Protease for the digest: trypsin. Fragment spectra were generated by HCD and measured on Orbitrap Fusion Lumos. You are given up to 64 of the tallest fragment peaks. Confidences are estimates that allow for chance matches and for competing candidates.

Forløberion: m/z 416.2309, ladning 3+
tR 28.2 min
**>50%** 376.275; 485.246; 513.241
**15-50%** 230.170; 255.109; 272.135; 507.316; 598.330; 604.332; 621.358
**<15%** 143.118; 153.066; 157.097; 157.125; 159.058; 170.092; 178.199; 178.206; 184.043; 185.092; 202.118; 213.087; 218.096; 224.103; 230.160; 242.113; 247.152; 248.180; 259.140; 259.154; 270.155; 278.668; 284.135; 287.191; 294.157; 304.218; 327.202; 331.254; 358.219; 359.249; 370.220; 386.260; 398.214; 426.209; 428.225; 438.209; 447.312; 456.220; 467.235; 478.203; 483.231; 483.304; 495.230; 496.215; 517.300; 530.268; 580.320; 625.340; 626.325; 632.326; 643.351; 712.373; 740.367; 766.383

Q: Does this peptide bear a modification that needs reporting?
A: Yes. Modification list: a TMT 6/10/11-plex tag on K9.

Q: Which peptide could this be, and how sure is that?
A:
#1 DRPSGINMK[+229.1629] [confident]

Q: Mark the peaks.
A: y1 376.28, b5 513.24, a5 485.25, a6 598.33, y3-17 604.33, b2-17 255.11, cleaved tag 230.17, y2 507.32, b2 272.14, y3 621.36, b7 740.37, b6 626.33, internal-RPSG 398.21, a7 712.37, b4 456.22, b4-18 438.21, b5-18 495.23, b5-17 496.22, y1-17 359.25, internal-PS 185.09, internal-PSG 242.11, a4 428.23, internal-PS-28 157.10, internal-PSG-18 224.10